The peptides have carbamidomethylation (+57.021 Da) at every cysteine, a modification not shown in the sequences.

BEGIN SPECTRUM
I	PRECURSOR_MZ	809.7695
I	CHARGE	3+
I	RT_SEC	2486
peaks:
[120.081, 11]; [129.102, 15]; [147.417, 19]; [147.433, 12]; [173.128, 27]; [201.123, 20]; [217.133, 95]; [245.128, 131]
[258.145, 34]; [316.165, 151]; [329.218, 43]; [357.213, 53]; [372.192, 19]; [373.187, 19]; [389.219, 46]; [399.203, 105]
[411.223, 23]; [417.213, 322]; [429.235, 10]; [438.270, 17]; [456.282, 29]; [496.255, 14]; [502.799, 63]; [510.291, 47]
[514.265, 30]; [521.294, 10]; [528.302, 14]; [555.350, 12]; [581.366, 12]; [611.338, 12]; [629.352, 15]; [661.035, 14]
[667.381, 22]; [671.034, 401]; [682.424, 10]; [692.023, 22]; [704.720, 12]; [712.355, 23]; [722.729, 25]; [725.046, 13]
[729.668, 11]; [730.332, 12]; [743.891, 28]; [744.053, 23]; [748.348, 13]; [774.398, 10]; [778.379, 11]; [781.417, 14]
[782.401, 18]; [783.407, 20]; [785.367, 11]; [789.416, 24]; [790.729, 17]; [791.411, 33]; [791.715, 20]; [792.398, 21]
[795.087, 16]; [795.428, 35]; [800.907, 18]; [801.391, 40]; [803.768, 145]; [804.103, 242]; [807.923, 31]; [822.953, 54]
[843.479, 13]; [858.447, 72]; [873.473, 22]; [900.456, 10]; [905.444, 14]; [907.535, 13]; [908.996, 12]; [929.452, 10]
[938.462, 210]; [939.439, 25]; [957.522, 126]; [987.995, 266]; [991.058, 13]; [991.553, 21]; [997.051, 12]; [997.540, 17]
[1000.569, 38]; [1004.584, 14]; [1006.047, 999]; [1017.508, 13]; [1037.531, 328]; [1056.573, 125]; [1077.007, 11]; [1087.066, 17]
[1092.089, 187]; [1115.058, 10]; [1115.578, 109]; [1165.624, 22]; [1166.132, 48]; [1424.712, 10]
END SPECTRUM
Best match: PFATPPATPGSRGWPPQPVPTLR [confident, 99%]
Elemental formula: C113H171N31O29
Backbone bonds with an ion: 11 of 22
Precursor neutral mass: 2426.287 Da
Residues whose order the peaks leave open: P9-W14, P16-Q17, P18-R23
Ions assigned:
- 1006.047: y19++
- 417.213: b4+
- 804.103: precursor-H2O+++ 13C
- 1092.089: y21++
- 316.165: b3+
- 803.768: precursor-H2O+++
- 245.128: b2+
- 957.522: y18++
- 1056.573: y20++
- 399.203: b4-H2O+
- 217.133: a2+
- 502.799: y9++
- 822.953: y15++
- 1166.132: y22++ 13C
- 389.219: a4+
- 514.265: b5+
- 712.355: b14++
- 873.473: y16++
- 1165.624: y22++
- 783.407: b8+
- 997.540: y19-NH3++
- 1004.584: y9+
- 496.255: b5-H2O+
- 907.535: y8+
- 704.720: y20+++
- 908.996: y17++
- 120.081: Imm-F
- 682.424: y6+

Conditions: Sample details: run type: standard. Method used for fragmentation: HCD. Material: synthetic peptides.